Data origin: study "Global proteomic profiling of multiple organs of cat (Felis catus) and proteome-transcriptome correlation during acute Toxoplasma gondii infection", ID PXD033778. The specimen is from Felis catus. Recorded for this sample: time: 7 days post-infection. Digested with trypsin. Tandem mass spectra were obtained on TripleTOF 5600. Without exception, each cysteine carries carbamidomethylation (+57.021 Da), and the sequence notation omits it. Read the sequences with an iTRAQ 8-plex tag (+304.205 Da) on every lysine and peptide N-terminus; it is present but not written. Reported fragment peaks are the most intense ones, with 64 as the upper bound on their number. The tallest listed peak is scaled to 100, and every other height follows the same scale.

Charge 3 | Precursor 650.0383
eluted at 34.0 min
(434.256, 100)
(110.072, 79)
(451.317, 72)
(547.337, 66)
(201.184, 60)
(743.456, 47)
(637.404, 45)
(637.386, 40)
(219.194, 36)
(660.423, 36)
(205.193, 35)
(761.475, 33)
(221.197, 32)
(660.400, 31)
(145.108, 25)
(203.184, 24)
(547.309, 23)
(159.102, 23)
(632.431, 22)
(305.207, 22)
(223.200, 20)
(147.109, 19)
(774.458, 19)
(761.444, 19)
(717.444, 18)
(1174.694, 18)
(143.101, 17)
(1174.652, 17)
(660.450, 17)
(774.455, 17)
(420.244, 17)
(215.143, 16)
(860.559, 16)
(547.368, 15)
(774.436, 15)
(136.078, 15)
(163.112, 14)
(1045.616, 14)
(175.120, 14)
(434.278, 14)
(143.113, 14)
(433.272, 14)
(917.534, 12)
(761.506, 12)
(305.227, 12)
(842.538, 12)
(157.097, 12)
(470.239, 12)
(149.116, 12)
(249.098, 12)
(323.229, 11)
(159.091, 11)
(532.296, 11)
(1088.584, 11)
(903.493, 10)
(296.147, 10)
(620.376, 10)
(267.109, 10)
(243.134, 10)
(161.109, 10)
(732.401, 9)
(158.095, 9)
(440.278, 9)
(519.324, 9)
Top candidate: ELLTVGQEHWK
Assignment confidence: 0.99
Mods: only the fixed ones
Formula: C75[13C]14H142N22[15N]2O24
Bonds covered: 9 of 10
Protein match: Sorting nexin (SNX9, A0ABI7XMS9)
Location: 461-471
Protein's organism: Felis catus
Measured neutral mass: 1947.093 Da
Residues whose order the peaks leave open: G6-Q7
Identified fragments:
b1+: 434.256
imm H: 110.072
y1+: 451.317
b2+: 547.337
b4-H2O+: 743.456
y2+: 637.404
b3+: 660.423
b4+: 761.475
a3+: 632.431
y3+: 774.458
b8+: 1174.652
b7+: 1045.616
b5-H2O+: 842.538
internal VG: 157.097
internal EH-H2O: 249.098
imm W: 159.091
y6+: 1088.584
y4+: 903.493
y2-NH3+: 620.376
internal EH: 267.109